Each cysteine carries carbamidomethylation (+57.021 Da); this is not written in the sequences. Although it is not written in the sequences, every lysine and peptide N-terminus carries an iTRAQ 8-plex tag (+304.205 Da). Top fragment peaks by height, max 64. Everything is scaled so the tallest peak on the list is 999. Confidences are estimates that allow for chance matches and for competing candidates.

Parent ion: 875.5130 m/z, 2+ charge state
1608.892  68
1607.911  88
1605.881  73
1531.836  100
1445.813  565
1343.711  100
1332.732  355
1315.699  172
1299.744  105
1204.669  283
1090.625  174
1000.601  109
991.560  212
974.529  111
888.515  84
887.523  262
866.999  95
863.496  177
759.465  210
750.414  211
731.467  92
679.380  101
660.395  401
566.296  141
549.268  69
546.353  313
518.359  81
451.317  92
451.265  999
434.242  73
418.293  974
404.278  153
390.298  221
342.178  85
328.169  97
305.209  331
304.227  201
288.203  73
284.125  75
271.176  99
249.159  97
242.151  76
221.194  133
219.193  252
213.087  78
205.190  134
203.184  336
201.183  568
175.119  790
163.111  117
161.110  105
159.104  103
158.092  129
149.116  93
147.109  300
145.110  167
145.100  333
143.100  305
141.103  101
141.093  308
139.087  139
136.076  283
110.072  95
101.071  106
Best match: LQNVQIALDYLR - 0.99
Theoretical neutral mass: 1749.0092 Da
Precursor error: +1.3 ppm
Intensity explained: 57%
Backbone bonds with an ion: 11 of 11
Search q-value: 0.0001
Organism: Homo sapiens
Order not fixed by the main ion series: none
Peaks accounted for: 451.265 -> y3, 418.293 -> b1, 175.119 -> y1, 660.395 -> b3, 1332.732 -> y11, 546.353 -> b2, 1204.669 -> y10, 136.076 -> immonium Y, 887.523 -> b5, 390.298 -> a1, 991.560 -> y8, 750.414 -> y6, 759.465 -> b4, 863.496 -> y7, 1090.625 -> y9, 1315.699 -> y11-17, 566.296 -> y4, 158.092 -> y1-17, 974.529 -> y8-17, 1000.601 -> b6, 101.071 -> immonium Q, 1299.744 -> b9, 679.380 -> y5, 271.176 -> y2-17, 866.999 -> precursor-17^2, 731.467 -> a4, 342.178 -> int QNV, 518.359 -> a2, 242.151 -> int QI, 434.242 -> y3-17, 288.203 -> y2, 549.268 -> y4-17

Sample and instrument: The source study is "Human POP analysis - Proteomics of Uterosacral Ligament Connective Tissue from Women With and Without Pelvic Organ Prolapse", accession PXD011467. Organism of origin: Homo sapiens. Sample details: material: uterosacral ligament connective tissue. Cleavage enzyme: trypsin. Source instrument: Q Exactive.